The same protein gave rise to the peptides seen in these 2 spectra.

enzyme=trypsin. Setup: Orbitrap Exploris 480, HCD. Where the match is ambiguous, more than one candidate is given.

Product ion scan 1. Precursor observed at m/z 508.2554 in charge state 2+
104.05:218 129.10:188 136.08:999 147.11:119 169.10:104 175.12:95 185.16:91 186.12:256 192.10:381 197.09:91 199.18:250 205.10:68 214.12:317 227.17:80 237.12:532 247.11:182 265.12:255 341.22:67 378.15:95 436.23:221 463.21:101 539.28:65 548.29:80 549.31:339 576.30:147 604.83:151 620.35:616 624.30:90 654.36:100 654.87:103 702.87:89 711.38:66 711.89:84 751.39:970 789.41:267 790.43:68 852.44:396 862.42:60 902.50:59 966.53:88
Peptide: YTMALFNR
Estimated probability: 99%
Alternative assignments: none in contention
Fragment annotation: 104.05 = immonium M | 136.08 = immonium Y | 175.12 = y1 | 237.12 = a2 | 247.11 = b2-H2O | 265.12 = b2 | 378.15 = b3-H2O | 436.23 = y3 | 549.31 = y4 | 620.35 = y5 | 751.39 = y6 | 852.44 = y7
Probable co-eluting peptide: IINVLGSDGK/2 at m/z 508.29, with 147.11 = y1 | 227.17 = b2 | 341.22 = b3 | 463.21 = y5 | 576.30 = y6 | 789.41 = y8 | 902.50 = y9

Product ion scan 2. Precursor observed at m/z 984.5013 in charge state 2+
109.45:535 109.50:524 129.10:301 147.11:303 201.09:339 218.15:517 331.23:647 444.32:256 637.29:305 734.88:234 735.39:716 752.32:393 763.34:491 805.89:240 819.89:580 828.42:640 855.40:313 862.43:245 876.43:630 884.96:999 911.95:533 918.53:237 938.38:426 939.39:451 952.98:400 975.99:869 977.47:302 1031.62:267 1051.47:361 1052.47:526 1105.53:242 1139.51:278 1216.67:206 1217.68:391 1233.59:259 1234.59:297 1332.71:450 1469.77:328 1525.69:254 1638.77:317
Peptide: AEIGEHDADISKEEILAK
Estimated probability: 99%
Alternative assignments: none in contention
Fragment annotation: 129.10 = y1-H2O | 147.11 = y1 | 201.09 = b2 | 218.15 = y2 | 331.23 = y3 | 444.32 = y4 | 637.29 = b6 | 734.88 = y13++ | 752.32 = b7 | 938.38 = b9 | 939.39 = b9 M+1 | 1051.47 = b10 | 1216.67 = y11

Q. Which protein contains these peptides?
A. Phosphoribosylaminoimidazole-succinocarboxamide synthase (purC, A0A139LFQ4, Bacteroides intestinalis).

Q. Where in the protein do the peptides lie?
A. AEIGEHDADISKEEILAK (161-178), YTMALFNR (192-199).

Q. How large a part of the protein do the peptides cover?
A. Coverage: 26 of 329 residues, 8%.